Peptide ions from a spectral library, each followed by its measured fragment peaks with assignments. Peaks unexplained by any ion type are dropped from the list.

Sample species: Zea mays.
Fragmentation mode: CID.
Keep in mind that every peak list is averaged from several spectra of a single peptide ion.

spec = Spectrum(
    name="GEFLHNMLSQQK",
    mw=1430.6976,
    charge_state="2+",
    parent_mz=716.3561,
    mz_array=[258.135, 334.134, 490.255, 493.237, 515.243, 556.279, 584.272, 603.341, 623.320, 623.814, 687.842, 698.310, 707.347, 707.838, 734.375, 812.327, 829.353, 830.401, 848.413, 925.422, 942.440, 985.476, 986.477, 1029.468, 1098.558, 1139.527, 1157.532],
    intensity_array=[14, 24, 64, 69, 13, 41, 40, 46, 43, 30, 13, 16, 31, 64, 28, 14, 48, 16, 100, 27, 56, 57, 63, 19, 17, 13, 33],
    ion=["y2-NH3", "b3", "y4", "y8++", "b9++", "a5", "b5", "y5", "y10++", "y10++ M+1", "y11++", "b6", "precursor-H2O++", "precursor-NH3++", "y6", "b7-NH3", "b7", "y7-H2O", "y7", "b8-NH3", "b8", "y8", "y8 M+1", "b9", "y9", "b10-H2O", "b10"]
)
ID confidence: very strong, 99%

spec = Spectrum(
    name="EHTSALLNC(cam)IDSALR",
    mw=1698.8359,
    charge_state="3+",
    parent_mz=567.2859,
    mz_array=[446.264, 508.208, 526.218, 543.276, 561.291, 611.304, 621.291, 639.300, 674.373, 734.376, 752.385, 834.403, 866.428, 931.423, 948.446, 1026.455],
    intensity_array=[23, 11, 20, 5, 100, 7, 11, 52, 45, 5, 27, 28, 13, 5, 18, 8],
    ion=["y4", "b5-H2O", "b5", "y5-H2O", "y5", "a6", "b6-H2O", "b6", "y6", "b7-H2O", "b7", "y7", "b8", "y8-NH3", "y8", "b9"]
)
ID confidence: very strong, 99%

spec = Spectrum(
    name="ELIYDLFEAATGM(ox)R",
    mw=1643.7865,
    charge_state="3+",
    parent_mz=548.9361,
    mz_array=[315.168, 356.213, 379.170, 390.199, 480.214, 487.254, 539.235, 551.251, 558.290, 605.260, 606.308, 616.287, 622.288, 634.295, 687.332, 729.365, 733.315, 747.380, 751.328, 834.402, 898.403, 899.394, 1126.505],
    intensity_array=[33, 22, 25, 17, 50, 57, 10, 81, 81, 9, 9, 26, 100, 60, 37, 12, 19, 45, 72, 11, 20, 9, 9],
    ion=["y3-CH4SO", "b3", "y3", "int LFE", "y4", "y5-CH4SO", "int YDLF", "y5", "y6-CH4SO", "y6-NH3", "a5", "b5-H2O", "y6", "b5", "y7-CH4SO", "b6-H2O", "y7-H2O", "b6", "y7", "y8-CH4SO", "y8", "y8 M+1", "y10"]
)
ID confidence: very strong, 99%

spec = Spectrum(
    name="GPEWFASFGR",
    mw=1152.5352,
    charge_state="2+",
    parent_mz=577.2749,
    mz_array=[284.123, 379.202, 435.710, 466.243, 537.269, 538.280, 589.266, 617.264, 631.289, 684.341, 870.418, 981.455, 999.456],
    intensity_array=[19, 37, 10, 16, 68, 14, 14, 18, 11, 100, 65, 9, 48],
    ion=["b3", "y3", "y7++", "y4", "y5", "y5 M+1", "a5", "b5", "int PEWFA", "y6", "y7", "y8-H2O", "y8"]
)
ID confidence: very strong, 99%

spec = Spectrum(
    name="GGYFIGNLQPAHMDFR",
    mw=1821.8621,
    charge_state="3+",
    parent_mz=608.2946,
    mz_array=[278.108, 322.182, 397.178, 425.177, 437.201, 552.216, 568.244, 643.298, 699.843, 705.302, 773.374, 776.342, 873.392, 1001.448],
    intensity_array=[16, 23, 18, 19, 12, 7, 11, 79, 41, 15, 29, 7, 100, 17],
    ion=["b3", "y2", "a4", "b4", "y3", "int PAHMD", "y4", "y11++", "y12++", "y5", "y13++", "y6", "y7", "y8"]
)
ID confidence: very strong, 99%

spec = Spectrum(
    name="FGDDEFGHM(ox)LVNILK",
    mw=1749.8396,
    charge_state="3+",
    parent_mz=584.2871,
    mz_array=[260.191, 487.315, 492.280, 520.790, 562.945, 563.281, 586.383, 594.326, 649.841, 658.846, 689.780, 699.466, 716.359, 741.872, 770.383, 773.871, 782.501, 793.379, 802.382, 846.500, 1040.577],
    intensity_array=[7, 9, 6, 7, 7, 8, 7, 14, 6, 10, 10, 10, 15, 12, 29, 41, 5, 8, 100, 11, 7],
    ion=["y2", "y4", "y8++", "y9++", "precursor-CH4SO+++", "precursor-CH4SO+++ M+1", "y5", "y10++", "y11-H2O++", "y11++", "b12++", "y6", "y12++", "y13-CH4SO++", "y14-CH4SO++", "y13++", "y7-CH4SO", "y14-H2O++", "y14++", "y7", "y9"]
)
ID confidence: very strong, 99%